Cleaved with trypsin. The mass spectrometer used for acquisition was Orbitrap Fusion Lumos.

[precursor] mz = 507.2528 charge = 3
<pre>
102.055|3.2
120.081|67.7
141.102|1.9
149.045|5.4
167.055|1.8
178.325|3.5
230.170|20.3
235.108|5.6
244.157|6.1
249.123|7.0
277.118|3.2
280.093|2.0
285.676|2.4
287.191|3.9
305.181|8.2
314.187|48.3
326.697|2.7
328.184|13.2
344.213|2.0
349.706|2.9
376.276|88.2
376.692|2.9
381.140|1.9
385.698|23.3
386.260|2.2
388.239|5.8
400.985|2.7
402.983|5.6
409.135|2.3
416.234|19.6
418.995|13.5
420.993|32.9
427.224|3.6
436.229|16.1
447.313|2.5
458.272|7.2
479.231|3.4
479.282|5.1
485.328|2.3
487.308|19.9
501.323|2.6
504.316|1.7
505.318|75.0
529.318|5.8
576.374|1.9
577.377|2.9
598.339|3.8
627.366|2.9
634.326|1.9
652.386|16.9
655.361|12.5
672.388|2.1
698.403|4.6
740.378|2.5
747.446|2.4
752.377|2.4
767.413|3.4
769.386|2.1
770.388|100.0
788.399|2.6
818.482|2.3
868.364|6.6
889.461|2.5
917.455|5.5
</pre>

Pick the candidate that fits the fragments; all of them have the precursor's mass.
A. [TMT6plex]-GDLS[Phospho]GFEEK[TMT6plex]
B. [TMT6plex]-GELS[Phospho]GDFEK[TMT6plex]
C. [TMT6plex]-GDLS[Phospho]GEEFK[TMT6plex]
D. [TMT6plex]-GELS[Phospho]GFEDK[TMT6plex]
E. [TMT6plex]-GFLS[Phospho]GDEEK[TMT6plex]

[TMT6plex]-GELS[Phospho]GDFEK[TMT6plex], candidate B. For the b and y ions, the match counts are 3 for A, 9 for B, 5 for C, 5 for D and 3 for E.

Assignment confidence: very strong
Marked peaks: {"imm E": 102.06, "imm F": 120.08, "intact tag": 230.17, "y2-H2O²⁺": 244.16, "internal-FE-CO": 249.12, "internal-FE": 277.12, "b1": 287.19, "y3²⁺": 326.70, "y1": 376.28, "a2": 388.24, "b2": 416.23, "y2-H2O": 487.31, "a3": 501.32, "y2": 505.32, "b3": 529.32, "b4-H3PO4": 598.34, "y3": 652.39, "b5-H3PO4": 655.36, "y4": 767.41, "b6-H3PO4": 770.39, "b6": 868.36, "b7-H3PO4": 917.46}